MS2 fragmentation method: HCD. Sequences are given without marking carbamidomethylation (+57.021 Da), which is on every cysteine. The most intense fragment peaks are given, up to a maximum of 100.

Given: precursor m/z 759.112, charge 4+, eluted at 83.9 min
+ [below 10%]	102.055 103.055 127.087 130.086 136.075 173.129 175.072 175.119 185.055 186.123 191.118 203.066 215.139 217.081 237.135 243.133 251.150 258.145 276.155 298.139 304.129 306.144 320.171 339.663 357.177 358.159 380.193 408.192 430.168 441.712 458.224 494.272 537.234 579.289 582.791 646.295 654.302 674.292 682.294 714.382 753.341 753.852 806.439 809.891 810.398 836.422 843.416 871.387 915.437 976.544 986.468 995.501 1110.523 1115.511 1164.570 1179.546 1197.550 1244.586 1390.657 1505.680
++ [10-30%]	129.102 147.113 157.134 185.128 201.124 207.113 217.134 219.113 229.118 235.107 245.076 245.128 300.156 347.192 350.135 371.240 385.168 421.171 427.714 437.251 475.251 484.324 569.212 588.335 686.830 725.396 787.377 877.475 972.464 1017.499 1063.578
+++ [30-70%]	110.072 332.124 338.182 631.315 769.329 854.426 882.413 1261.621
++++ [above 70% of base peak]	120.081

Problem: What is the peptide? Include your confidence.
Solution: SLHVGCDLIDSFALDEPFYEHLQAEK - very high

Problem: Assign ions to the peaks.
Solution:
immonium E	102.055
immonium H	110.072
immonium F	120.081
y1-H2O+	129.102
y1-NH3+	130.086
immonium Y	136.075
y1+	147.113
internal AL-CO	157.134
a2+	173.129
internal DS-CO	175.072
internal DS-H2O	185.055
internal AL	185.128
internal FA-CO	191.118
b2+	201.124
internal DS	203.066
internal SF-CO	207.113
internal DE-CO	217.081
internal PF-CO	217.134
internal FA	219.113
internal DL	229.118
internal SF	235.107
internal HV	237.135
internal DE	245.076
internal PF	245.128
internal LH	251.150
y2-H2O+	258.145
y2+	276.155
internal ALD	300.156
internal SFA	306.144
b3-H2O+	320.171
internal DSF-H2O	332.124
b3+	338.182
y3+	347.192
internal DSF	350.135
internal LDE	358.159
internal EHL	380.193
b7++	385.168
internal PFY	408.192
internal DSFA	421.171
internal YEH	430.168
b4+	437.251
b8++	441.712
y4-NH3+	458.224
y4+	475.251
b5+	494.272
internal EPFY	537.234
y9++	582.791
y5+	588.335
y10++	631.315
b6+	654.302
internal PFYEH	674.292
y11-H2O++	686.830
y6+	725.396
b7+	769.329
internal PFYEHL	787.377
y13++	809.891
y13++ isotope	810.398
y7-H2O+	836.422
b8+	882.413
b9+	995.501
y8+	1017.499
b10+	1110.523
y9+	1164.570
b11-H2O+	1179.546
b11+	1197.550
y10-NH3+	1244.586
y10+	1261.621
y11+	1390.657
y12+	1505.680

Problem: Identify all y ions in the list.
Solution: y1, y2, y3, y4, y5, y6, y8, y9, y10, y11, y12 and y13.

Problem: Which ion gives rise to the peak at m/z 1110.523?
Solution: That peak, m/z 1110.523, is b10+: the first 10 residues (SLHVGCDLID), charge 1+.